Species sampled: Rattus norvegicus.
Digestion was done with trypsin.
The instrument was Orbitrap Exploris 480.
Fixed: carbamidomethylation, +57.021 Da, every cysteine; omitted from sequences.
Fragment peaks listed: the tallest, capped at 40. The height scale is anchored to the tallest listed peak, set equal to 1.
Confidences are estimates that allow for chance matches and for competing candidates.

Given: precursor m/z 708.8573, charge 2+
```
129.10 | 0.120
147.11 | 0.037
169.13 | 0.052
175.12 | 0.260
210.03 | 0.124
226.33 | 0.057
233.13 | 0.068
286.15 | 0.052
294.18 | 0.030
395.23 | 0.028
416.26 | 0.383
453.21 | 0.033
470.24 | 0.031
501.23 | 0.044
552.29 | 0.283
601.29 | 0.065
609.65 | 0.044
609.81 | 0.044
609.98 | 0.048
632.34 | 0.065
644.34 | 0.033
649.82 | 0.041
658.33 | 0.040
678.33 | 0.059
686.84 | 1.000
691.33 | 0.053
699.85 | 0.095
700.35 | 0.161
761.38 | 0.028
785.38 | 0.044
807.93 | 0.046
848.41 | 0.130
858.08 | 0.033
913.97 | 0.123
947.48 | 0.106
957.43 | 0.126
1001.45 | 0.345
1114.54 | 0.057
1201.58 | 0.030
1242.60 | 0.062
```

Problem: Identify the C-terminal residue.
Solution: That is arginine (R).

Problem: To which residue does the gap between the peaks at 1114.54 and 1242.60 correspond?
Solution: Gap: 128.06 | Match: glutamine (Q) | Residue mass: 128.06

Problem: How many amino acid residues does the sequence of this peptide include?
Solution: Number of residues: 12.

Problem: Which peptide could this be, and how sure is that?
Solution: TPDRVSETDIQR
Probability correct: 99%
Other candidates: none in contention

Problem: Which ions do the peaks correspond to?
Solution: 175.12 -> y1 | 286.15 -> y2-NH3 | 416.26 -> y3 | 453.21 -> b4-NH3 | 470.24 -> b4 | 501.23 -> b9²⁺ | 552.29 -> y9²⁺ | 601.29 -> y10-NH3²⁺ | 609.81 -> y10²⁺ | 632.34 -> y5 | 649.82 -> y11-NH3²⁺ | 658.33 -> y11²⁺ | 699.85 -> precursor-H2O²⁺ | 700.35 -> precursor-NH3²⁺ | 761.38 -> y6 | 785.38 -> b7 | 848.41 -> y7 | 947.48 -> y8 | 1001.45 -> b9 | 1114.54 -> b10 | 1201.58 -> y10-NH3 | 1242.60 -> b11

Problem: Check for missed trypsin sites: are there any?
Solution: 1 missed: after R4.

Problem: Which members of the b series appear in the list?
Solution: b4, b7, b9, b10 and b11.

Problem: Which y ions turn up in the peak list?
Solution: y1, y3, y5, y6, y7, y8, y9, y10 and y11.